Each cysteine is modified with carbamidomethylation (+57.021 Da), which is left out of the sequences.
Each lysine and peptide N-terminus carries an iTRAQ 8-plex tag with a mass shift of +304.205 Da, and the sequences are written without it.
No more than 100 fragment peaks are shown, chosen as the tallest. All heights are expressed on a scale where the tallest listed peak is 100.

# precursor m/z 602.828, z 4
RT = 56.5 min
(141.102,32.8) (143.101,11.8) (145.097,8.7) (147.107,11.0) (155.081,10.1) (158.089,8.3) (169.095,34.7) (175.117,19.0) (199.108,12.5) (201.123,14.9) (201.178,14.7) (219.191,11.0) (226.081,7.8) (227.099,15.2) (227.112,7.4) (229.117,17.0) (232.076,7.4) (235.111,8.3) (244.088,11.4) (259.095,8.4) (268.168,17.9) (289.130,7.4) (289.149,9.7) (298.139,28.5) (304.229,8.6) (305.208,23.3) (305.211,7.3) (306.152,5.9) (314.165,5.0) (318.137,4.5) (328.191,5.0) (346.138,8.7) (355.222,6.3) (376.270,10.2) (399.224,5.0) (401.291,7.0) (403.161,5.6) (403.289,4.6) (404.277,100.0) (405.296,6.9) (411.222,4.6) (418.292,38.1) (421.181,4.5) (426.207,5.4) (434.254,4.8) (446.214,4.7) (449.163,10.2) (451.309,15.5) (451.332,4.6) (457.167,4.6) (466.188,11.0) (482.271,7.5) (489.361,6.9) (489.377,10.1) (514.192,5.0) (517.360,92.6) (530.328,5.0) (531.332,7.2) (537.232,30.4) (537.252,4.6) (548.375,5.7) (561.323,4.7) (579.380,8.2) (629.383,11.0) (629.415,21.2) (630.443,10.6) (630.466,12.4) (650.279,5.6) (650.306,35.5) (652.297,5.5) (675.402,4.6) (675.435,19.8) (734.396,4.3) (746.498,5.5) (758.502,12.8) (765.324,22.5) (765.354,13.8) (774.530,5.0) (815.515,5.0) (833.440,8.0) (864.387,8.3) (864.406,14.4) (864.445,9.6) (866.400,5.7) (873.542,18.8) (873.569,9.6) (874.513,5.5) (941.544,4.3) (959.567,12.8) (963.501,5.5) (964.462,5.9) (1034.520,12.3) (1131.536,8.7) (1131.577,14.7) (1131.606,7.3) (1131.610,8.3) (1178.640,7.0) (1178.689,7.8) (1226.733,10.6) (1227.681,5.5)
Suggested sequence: VLLQDFTGVPAVVDLACMR (99%)
Chemical formula: C100[13C]7H178N27[15N]O30S2
Calculated mass: 2407.2910 Da
Backbone bonds with an ion: 15 of 18
Neutral mass: 2407.283 Da
Annotated peaks:
m/z 158.09: y1-NH3+
m/z 175.12: y1+
m/z 289.13: y2-NH3+
m/z 305.21: intact tag
m/z 306.15: y2+
m/z 399.22: internal-VDLA
m/z 404.28: b1+
m/z 449.16: y3-NH3+
m/z 466.19: y3+
m/z 489.38: a2+
m/z 517.36: b2+
m/z 537.23: y4+
m/z 630.44: b3+
m/z 650.31: y5+
m/z 758.50: b4+
m/z 765.32: y6+
m/z 864.41: y7+
m/z 873.54: b5+
m/z 1034.52: y9+
m/z 1131.58: y10+
m/z 1178.69: b8+

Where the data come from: Derived from Arachis hypogaea. Conditions of this sample: run type: fraction series; material: shell; extract: high-pH reversed-phase peptide fraction; itraq channels: mixed treatment conditions. Protein digestion was performed with trypsin. Tandem mass spectra were obtained on TripleTOF 5600.